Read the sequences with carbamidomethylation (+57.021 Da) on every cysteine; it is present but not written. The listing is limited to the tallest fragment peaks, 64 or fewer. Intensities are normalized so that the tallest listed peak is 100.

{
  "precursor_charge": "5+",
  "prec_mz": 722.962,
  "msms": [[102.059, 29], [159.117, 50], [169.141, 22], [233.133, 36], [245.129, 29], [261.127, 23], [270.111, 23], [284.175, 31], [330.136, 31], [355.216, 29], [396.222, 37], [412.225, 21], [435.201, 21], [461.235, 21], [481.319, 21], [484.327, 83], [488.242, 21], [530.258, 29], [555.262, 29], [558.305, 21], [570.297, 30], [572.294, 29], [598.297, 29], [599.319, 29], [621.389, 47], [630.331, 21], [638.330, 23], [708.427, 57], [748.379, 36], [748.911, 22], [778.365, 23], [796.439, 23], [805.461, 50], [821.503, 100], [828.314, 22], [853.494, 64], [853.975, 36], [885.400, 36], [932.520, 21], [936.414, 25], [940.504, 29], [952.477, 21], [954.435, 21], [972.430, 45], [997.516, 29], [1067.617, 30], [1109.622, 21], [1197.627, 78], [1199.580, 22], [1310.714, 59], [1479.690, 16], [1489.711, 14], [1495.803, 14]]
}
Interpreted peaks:
y4+	484.327
y5+	621.389
y6+	708.427
y7+	821.503
y10+	1197.627
y10++	599.319
y11+	1310.714
y13+	1495.803
y14-NH3++	796.439
PVSAG internal	412.225
Sequence: SVPVSAGGEGETSPYSLEASPLGQLMNMLSHPVIR, probability 60% or another sequence or form, probability 40%
Neutral mass: 3609.774 Da

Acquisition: The sample was sourced from Homo sapiens. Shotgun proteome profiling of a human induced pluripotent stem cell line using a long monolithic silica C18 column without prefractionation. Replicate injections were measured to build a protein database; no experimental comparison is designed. The sample: material: induced pluripotent stem cells; strain: 32R1-P32. Digestion was done with trypsin. MS/MS acquired on TripleTOF 5600.